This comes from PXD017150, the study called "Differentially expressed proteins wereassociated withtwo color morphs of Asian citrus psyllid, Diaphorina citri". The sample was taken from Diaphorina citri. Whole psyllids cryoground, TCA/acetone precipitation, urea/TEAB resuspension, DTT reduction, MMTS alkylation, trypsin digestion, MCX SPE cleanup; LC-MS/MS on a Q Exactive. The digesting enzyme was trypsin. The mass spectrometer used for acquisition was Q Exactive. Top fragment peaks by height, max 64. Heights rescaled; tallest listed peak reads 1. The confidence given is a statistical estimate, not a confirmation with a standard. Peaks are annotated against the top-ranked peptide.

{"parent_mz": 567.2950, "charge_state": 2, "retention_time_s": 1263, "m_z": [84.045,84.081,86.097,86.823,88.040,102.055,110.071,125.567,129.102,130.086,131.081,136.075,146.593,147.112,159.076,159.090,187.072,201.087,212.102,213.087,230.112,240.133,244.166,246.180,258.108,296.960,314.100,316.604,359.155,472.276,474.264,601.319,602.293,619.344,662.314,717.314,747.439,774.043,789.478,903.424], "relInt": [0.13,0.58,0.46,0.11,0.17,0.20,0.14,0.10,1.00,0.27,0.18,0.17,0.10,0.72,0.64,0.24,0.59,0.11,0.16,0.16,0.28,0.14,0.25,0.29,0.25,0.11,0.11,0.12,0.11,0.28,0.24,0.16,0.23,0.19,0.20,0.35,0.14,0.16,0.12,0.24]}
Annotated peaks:
147.112	y1 +K
246.180	y2 +V
472.276	y4 +PE
619.344	y5 +F
747.439	y6 +K
474.264	y8++ +AE
187.072	b2 +DA
258.108	b3 +A
662.314	b6 +EKF
129.102	y1-H2O
130.086	y1-NH3
88.040	a1
159.076	a2
230.112	a3
201.087	int(AE)
84.045	E-H2O immonium
84.081	K-NH3 immonium
102.055	E immonium
ID: DAAEKFPEVK (prob. 99%)
PTMs: none
Precursor error: -0.9 ppm
Backbone bonds with an ion: 7 of 9
Protein match: Isocitrate dehydrogenase [NAD] subunit, mitochondrial (LOC103515694, A0A1S3DCF1)
Protein positions: 165-174
Taxon: Diaphorina citri
Measured neutral mass: 1132.575 Da
Residues the ladder does not order: D1-A2, P7-E8